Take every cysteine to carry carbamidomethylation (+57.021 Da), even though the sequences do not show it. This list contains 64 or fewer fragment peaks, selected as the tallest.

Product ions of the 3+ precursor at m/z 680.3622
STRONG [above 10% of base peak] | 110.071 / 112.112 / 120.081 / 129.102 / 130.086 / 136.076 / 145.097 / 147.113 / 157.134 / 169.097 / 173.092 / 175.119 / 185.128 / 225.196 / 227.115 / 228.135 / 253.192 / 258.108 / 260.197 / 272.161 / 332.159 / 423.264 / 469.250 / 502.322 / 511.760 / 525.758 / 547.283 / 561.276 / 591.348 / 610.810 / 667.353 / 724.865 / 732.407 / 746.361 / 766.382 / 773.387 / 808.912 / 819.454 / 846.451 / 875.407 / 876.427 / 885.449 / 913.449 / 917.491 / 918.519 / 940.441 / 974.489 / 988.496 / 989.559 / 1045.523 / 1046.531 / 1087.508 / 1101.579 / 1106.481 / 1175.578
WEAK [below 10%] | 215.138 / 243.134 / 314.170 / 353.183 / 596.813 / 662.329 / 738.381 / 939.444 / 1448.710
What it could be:
1) SRPQPAEFHAVLDPAYIK	secure
PTMs: none | Formula: C94H143N25O26 | Backbone bonds with an ion: 12 of 17 | Protein match: Sulfurtransferase (MPST, A0A3Q1M9D2) | Location: 429-446 | Protein's organism: Bos taurus | Precursor neutral mass: 2038.065 Da
Interpreted peaks: 110.071 (imm. H), 120.081 (imm. F), 129.102 (y1-H2O), 130.086 (y1-NH3), 136.076 (imm. Y), 147.113 (y1), 169.097 (internal-PA), 227.115 (b2-NH3), 260.197 (y2), 332.159 (internal-PAY), 423.264 (y3), 469.250 (b4), 525.758 (b9²⁺), 561.276 (b10²⁺), 591.348 (y5), 610.810 (b11²⁺), 667.353 (b12²⁺), 724.865 (b13²⁺), 766.382 (b7), 773.387 (b14²⁺), 808.912 (b15²⁺), 819.454 (y7), 885.449 (a8), 913.449 (b8), 918.519 (y8), 989.559 (y9), 1448.710 (b13)
Another precursor seems to contribute: ALEEANTELELK [z=2] - 185.128 (b2), 314.170 (b3), 502.322 (y4), 732.407 (y6), 846.451 (y7), 917.491 (y8), 1046.531 (y9), 1175.578 (y10)

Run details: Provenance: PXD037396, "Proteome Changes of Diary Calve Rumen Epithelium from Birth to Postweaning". In terms of species, the sample is from Bos taurus. Conditions of this sample: strain: Holstein; material: rumen epithelium. Enzyme used for proteolysis: trypsin. Mass spectrometer Q Exactive HF, fragmentation HCD.